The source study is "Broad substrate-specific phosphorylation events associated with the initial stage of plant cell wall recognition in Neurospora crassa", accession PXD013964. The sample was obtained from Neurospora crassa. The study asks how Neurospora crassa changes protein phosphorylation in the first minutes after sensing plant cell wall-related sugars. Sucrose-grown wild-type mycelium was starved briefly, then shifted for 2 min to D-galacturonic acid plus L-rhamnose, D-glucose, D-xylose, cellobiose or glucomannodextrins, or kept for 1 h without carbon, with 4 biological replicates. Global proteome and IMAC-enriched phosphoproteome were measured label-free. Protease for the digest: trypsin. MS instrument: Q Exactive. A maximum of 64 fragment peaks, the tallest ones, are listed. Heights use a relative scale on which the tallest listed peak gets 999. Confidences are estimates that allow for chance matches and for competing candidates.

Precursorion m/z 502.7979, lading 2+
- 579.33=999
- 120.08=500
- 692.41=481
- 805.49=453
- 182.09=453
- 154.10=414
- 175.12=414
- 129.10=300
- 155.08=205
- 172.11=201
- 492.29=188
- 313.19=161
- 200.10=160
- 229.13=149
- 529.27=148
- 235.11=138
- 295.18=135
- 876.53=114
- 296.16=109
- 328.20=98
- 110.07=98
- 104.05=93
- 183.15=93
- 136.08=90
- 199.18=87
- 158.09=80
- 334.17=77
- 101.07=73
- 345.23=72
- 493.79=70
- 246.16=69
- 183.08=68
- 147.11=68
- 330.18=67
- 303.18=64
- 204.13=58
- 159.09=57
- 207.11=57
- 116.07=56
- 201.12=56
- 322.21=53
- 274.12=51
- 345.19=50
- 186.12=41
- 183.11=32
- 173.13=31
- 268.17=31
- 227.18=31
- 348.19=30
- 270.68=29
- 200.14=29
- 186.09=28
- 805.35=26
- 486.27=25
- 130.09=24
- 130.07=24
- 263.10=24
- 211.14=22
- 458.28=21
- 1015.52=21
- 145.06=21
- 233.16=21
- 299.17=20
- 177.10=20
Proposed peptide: QALISFVAR
Probability correct: 99%
Other possibilities: none
Modifications: none | Calculated monoisotopic mass: 1003.5815 Da | Matched intensity: 71% | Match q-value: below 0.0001 | Measured neutral mass: 1003.581 Da | Order taken from the database: none
Labelled peaks:
- y1, 175.12
- y2, 246.16
- y3, 345.23
- y4, 492.29
- y5, 579.33
- y6, 692.41
- y7, 805.49
- y8, 876.53
- b2, 200.10
- b3, 313.19
- y1-NH3, 158.09
- y2-NH3, 229.13
- y3-NH3, 328.20
- b2-H2O, 182.09
- b2-NH3, 183.08
- b3-H2O, 295.18
- b3-NH3, 296.16
- a1, 101.07
- a2, 172.11
- parent-H2O++, 493.79
- int IS-CO, 173.13
- int IS-H2O, 183.11
- int LI-CO, 199.18
- int IS, 201.12
- int SF-CO, 207.11
- int LI, 227.18
- int SF, 235.11
- int ISF-H2O, 330.18
- int SFV, 334.17
- int ISF, 348.19
- imm(F), 120.08